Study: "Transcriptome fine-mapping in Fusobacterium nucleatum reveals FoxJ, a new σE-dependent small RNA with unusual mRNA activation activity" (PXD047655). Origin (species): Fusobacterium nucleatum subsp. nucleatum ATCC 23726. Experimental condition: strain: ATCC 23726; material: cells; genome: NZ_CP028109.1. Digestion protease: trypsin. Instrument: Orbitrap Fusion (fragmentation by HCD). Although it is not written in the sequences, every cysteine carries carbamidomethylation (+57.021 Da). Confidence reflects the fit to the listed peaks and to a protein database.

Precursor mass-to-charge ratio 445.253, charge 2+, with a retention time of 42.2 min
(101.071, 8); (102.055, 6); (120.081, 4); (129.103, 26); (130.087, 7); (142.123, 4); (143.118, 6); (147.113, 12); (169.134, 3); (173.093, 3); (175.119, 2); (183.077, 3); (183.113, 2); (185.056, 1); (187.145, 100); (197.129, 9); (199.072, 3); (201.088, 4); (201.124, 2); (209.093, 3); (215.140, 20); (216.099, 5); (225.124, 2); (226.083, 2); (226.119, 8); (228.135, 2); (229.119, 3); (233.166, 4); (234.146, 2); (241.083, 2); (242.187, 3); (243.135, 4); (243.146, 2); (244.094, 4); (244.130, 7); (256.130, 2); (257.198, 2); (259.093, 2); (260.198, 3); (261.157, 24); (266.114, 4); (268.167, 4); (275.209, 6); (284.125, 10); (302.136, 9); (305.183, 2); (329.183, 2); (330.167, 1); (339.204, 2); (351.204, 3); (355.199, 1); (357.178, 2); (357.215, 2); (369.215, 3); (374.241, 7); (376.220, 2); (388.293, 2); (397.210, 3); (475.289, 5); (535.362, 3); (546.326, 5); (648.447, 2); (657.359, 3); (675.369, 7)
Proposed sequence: TLEATLNK
Estimated confidence: 99%
Elemental formula: C38H68N10O14; Theoretical neutral mass: 888.4916 Da; Share of listed intensity explained: 71%; Bond coverage: 6 of 7; Protein match: Urocanate reductase (HMPREF0397_1462, D5RE27); Location: 465-472; Protein's organism: Fusobacterium nucleatum
Peaks accounted for:
147.113,y1+
261.157,y2+
374.241,y3+
475.289,y4+
546.326,y5+
675.369,y6+
215.140,b2+
129.103,y1-H2O+
130.087,y1-NH3+
243.146,y2-H2O+
244.130,y2-NH3+
357.215,y3-NH3+
657.359,y6-H2O+
329.183,y6-H2O++
197.129,b2-H2O+
397.210,b4-H2O+
187.145,a2+
173.093,int AT
183.077,int EA-H2O
201.088,int EA
225.124,int LE-H2O
228.135,int LN
243.135,int LE
284.125,int EAT-H2O
302.136,int EAT
102.055,E immonium